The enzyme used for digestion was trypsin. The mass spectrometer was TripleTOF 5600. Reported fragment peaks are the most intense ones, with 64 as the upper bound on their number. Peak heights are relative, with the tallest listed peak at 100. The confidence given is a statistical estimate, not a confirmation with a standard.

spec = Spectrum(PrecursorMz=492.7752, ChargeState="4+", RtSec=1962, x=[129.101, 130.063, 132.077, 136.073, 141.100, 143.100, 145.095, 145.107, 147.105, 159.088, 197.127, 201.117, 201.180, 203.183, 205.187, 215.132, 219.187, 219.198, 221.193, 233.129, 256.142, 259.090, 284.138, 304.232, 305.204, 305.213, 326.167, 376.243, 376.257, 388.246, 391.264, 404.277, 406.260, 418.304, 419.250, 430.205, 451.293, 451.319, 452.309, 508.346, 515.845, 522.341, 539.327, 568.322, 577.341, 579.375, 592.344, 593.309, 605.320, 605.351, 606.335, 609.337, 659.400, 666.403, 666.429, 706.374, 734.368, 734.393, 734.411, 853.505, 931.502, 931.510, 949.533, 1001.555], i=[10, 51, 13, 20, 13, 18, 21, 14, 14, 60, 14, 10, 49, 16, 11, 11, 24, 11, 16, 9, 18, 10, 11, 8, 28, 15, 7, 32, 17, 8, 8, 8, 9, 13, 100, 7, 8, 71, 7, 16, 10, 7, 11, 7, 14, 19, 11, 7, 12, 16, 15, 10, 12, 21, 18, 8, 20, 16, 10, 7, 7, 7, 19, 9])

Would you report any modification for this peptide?
Yes, it has an iTRAQ 8-plex tag on the N-terminus and an iTRAQ 8-plex tag on K12.

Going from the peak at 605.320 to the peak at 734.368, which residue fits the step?
Observed 129.048, residue mass 129.043, matched to glutamate (E).

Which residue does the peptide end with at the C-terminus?
That is lysine (K).

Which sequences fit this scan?
(itraq8)-NWELTAPWSGAK(itraq8)
Estimated probability: 99%
Alternatives: nothing close

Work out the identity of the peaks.
159.09 [immonium W], 391.26 [a1], 419.25 [b1], 451.32 [y1], 522.34 [y2], 577.34 [a2], 579.38 [y3], 605.32 [b2], 609.34 [y9-17^2], 666.40 [y4], 706.37 [a3], 734.37 [b3], 931.51 [y6-18], 949.53 [y6]

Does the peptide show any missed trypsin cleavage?
Missed cleavages: none.